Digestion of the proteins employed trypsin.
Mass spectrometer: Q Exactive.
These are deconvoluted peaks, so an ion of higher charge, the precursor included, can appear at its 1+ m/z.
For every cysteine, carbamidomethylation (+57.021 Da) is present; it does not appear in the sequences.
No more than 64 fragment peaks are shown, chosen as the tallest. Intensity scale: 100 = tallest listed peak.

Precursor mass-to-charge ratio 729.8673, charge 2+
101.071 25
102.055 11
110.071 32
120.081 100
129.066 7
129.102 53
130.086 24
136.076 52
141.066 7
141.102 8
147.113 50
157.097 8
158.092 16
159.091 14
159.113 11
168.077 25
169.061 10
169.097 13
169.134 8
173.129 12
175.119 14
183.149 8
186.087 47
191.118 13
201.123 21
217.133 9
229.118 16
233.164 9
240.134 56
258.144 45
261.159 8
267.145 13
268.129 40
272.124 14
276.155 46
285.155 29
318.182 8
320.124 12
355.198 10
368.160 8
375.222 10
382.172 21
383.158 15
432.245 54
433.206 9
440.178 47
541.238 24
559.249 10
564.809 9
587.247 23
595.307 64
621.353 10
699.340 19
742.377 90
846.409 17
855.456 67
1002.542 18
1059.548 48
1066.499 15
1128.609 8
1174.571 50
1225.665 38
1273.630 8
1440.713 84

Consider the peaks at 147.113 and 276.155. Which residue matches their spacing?
The residue mass of glutamate (E) is 129.043, which matches the gap of 129.042.

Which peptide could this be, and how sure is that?
  QGVDGFLFYGVEK, firm, 99%

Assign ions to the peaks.
147.113	y1+
276.155	y2+
375.222	y3+
432.245	y4+
595.307	y5+
742.377	y6+
855.456	y7+
1059.548	y9+
1174.571	y10+
186.087	b2+
285.155	b3+
129.102	y1-H2O+
130.086	y1-NH3+
258.144	y2-H2O+
168.077	b2-H2O+
169.061	b2-NH3+
267.145	b3-H2O+
268.129	b3-NH3+
382.172	b4-H2O+
383.158	b4-NH3+
440.178	b5-NH3+
587.247	b6-NH3+
699.340	b7-H2O+
846.409	b8-H2O+
1066.499	b10-H2O+
101.071	a1+
158.092	a2+
157.097	int(GV)
201.123	int(VE-CO)
229.118	int(VE)
233.164	int(FL-CO)
261.159	int(FL)
272.124	int(GVD)
318.182	int(GFL)
320.124	int(DGF)
368.160	int(FYG)
433.206	int(DGFL)
102.055	imm E
120.081	imm F
136.076	imm Y

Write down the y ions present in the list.
y1, y2, y3, y4, y5, y6, y7, y9 and y10.

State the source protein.
Solute carrier family 3 member 2b isoform X1 (slc3a2b, A0ACD6B586), residues 232 to 244.